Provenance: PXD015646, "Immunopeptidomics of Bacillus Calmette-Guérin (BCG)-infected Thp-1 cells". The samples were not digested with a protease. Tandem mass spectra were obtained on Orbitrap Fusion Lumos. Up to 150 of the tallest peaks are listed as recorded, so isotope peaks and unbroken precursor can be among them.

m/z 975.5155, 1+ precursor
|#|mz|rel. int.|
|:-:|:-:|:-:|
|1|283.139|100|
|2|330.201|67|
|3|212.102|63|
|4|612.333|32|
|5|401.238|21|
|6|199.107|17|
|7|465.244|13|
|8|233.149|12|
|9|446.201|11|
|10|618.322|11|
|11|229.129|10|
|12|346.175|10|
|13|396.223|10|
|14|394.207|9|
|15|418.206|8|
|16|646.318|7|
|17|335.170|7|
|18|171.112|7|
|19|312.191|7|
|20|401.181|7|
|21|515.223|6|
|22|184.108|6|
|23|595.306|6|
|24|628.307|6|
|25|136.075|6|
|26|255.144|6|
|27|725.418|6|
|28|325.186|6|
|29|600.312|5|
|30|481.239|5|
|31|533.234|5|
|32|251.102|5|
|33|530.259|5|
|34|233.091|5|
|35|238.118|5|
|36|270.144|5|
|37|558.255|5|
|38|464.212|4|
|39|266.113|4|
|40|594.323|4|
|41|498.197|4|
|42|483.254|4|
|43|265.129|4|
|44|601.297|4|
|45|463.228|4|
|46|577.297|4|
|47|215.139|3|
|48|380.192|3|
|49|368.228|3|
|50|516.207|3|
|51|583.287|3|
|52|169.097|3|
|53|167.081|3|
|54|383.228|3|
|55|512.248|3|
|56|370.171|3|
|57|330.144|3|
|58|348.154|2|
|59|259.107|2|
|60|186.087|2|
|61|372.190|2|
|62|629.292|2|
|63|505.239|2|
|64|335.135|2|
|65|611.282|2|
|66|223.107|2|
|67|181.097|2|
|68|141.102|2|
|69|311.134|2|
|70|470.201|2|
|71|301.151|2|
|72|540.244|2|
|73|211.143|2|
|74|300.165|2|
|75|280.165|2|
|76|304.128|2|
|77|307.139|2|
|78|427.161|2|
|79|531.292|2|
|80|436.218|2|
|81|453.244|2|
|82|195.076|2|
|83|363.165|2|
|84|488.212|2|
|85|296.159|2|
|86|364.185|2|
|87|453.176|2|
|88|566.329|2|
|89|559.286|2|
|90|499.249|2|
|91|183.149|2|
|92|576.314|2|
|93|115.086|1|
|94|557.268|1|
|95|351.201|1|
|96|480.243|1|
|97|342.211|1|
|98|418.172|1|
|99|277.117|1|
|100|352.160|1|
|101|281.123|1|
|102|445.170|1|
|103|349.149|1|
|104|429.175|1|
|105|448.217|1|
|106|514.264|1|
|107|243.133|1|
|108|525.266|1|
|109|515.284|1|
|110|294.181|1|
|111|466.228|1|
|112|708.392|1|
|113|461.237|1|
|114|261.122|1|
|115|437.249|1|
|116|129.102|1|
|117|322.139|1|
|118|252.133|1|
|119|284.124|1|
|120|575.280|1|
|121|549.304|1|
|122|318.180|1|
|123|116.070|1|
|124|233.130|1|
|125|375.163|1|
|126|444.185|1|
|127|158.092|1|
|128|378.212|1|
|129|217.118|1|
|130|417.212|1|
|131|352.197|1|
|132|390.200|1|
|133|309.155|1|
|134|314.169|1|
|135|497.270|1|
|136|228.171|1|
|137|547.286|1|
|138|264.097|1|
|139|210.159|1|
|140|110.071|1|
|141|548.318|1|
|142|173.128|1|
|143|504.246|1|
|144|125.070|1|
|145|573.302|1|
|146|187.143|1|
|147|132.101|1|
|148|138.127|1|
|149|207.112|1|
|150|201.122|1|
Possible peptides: {"YSLPNAPTL": "99%"}
Formula: C45H70N10O14; Calculated mass: 974.5073 Da; Intensity explained: 48%; Cleavages seen: 7 of 8; Precursor neutral mass: 974.508 Da; Residues whose order the peaks leave open: Y1-S2
Fragment annotation: 283.139: internal PNA; 330.201: y3; 612.333: y6; 401.238: y4; 233.149: y2; 618.322: a6; 396.223: internal LPNA; 646.318: b6; 312.191: y3-H2O; 595.306: y6-NH3; 628.307: b6-H2O; 136.075: immonium Y; 725.418: y7; 325.186: internal LPN; 481.239: internal PNAPT; 251.102: b2; 270.144: internal APT; 558.255: b5-NH3; 594.323: y6-H2O; 215.139: y2-H2O; 380.192: internal PNAP; 383.228: y4-H2O; 629.292: b6-NH3; 223.107: a2; 364.185: b3; 557.268: b5-H2O; 515.284: y5; 708.392: y7-NH3; 461.237: b4; 252.133: internal APT-H2O; 575.280: b5; 497.270: y5-H2O; 547.286: a5; 132.101: y1